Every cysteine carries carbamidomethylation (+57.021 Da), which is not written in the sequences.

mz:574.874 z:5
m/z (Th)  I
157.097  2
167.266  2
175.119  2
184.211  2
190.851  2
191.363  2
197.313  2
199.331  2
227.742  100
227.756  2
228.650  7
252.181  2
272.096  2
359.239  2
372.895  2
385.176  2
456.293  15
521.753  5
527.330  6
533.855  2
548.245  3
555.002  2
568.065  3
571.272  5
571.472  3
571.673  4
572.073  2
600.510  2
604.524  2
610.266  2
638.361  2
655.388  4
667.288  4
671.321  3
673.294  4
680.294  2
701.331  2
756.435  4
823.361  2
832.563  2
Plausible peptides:
1) GGGPSPTSGAPSPSHHSSSGGSSGPTQAPALR (prob. 90%)
Explained intensity: 29% | Cleavages seen: 8 of 31 | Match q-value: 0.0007 | Order not fixed by the main ion series: G1-A10, P11-G24, A30-L31
Matched peaks: 175.119 -> y1; 359.239 -> y3; 456.293 -> y4; 228.650 -> y4(2+); 527.330 -> y5; 655.388 -> y6; 756.435 -> y7; 701.331 -> y22(3+); 673.294 -> b24(3+); 638.361 -> y6-NH3; 680.294 -> b9-H2O; 571.272 -> precursor-H2O(5+); 571.472 -> precursor-NH3(5+); 571.673 -> precursor-NH3(5+) 13C

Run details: Digestion protease: trypsin. The technique used to fragment the peptides was HCD.